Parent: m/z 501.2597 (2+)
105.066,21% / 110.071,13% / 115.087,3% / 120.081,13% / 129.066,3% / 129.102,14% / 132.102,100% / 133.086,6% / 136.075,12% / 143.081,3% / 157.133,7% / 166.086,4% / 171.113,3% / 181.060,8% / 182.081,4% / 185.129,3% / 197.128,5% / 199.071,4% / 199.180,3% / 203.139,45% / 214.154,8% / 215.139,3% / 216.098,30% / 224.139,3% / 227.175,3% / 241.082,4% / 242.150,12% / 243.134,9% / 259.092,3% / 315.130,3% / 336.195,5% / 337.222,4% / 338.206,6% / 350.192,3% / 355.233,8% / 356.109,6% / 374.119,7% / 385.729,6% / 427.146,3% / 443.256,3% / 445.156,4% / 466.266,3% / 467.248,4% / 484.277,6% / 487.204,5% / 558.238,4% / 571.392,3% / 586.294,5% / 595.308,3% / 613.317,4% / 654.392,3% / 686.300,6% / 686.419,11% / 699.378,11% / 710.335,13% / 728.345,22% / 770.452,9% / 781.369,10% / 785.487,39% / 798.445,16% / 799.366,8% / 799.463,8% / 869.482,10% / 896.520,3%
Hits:
  QIIEEDAAL (99%)
Elemental formula: C43H72N10O17 | Monoisotopic mass: 1000.5077 Da | Mass error: -2.8 ppm | Explained intensity: 50% | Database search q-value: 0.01 | Source protein: Ribosome biogenesis protein BRX1 homolog (BRIX1, Q8TDN6) | Residues: 221-229 | Protein's organism: Homo sapiens
Matched peaks: 115.087 [AA-28 internal], 132.102 [y1], 143.081 [AA internal], 185.129 [y2-18], 199.180 [II-28 internal], 203.139 [y2], 214.154 [a2], 215.139 [IE-28 internal], 224.139 [b2-18], 227.175 [II internal], 241.082 [EE-18 internal], 242.150 [b2], 243.134 [IE internal], 259.092 [EE internal], 337.222 [b3-18], 338.206 [b3-17], 355.233 [b3], 356.109 [EED-18 internal], 374.119 [EED internal], 445.156 [EEDA internal], 466.266 [b4-18], 467.248 [b4-17], 484.277 [b4], 487.204 [IEED internal], 595.308 [b5-18], 613.317 [b5], 710.335 [b6-18], 728.345 [b6], 781.369 [b7-18]

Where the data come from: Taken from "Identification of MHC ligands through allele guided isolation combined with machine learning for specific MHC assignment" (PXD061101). Species sampled: Homo sapiens. The study tests how the acetonitrile concentration used to elute MHC class I ligands from C18 cartridges changes which ligands are recovered, including modified peptides and allele-specific ligands. Immunoprecipitated MHC eluates from one cell line lysate were split and eluted with 5%, 20%, 35%, 50% acetonitrile or a sequential mix. The data also support a new MHC class I ligand prediction algorithm. W6/32 immunoprecipitation of MHC class I from CHAPS lysates, TFA elution, split onto C18 Sep-Pak with 5/20/35/50% ACN or sequential elution, C18 desalting; nanoLC (EASY-nLC 1200, C18-AQ, 44 min) on Orbitrap Exploris 480 / Q Exactive, DDA. Sample conditions: strain: LP-1; material: cell line MHC class I immunopeptides; extract: sequential acetonitrile elution (mix). Note that the peptides were measured with no protease digestion. MS2 fragmentation method: HCD.